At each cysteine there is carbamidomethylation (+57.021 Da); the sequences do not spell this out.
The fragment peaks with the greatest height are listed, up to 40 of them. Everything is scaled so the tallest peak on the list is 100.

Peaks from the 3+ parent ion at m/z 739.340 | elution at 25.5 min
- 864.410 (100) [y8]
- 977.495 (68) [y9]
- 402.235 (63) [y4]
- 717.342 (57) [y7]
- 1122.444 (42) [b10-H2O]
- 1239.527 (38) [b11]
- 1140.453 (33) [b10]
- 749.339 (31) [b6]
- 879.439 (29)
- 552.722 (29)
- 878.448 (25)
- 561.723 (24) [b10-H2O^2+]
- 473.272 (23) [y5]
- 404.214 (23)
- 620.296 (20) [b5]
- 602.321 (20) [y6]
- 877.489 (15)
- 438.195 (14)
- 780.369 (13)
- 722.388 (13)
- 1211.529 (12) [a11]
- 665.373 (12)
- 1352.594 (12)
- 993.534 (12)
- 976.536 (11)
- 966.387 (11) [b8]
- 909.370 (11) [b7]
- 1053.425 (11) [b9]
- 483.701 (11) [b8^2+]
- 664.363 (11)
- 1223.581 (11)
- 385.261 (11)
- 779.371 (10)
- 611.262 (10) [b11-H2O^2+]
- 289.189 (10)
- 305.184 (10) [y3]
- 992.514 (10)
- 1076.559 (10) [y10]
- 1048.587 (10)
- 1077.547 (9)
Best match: RGFCVECGSSVLFDEAPSAK, 99%
Theoretical neutral mass: 2215.0038 Da
Matched intensity: 68%
Bond coverage: 13 of 19
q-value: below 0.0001
Stretches of unproven order: R1-V5, S18-K20

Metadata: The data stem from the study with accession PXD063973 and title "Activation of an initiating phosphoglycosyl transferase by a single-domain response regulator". Organism(s): Myxococcus xanthus DK 1622. Sample conditions: strain: DK1622 background; material: cells. Protein digestion was performed with trypsin. For these measurements the instrument was Orbitrap Exploris 480 and fragmentation was done by HCD.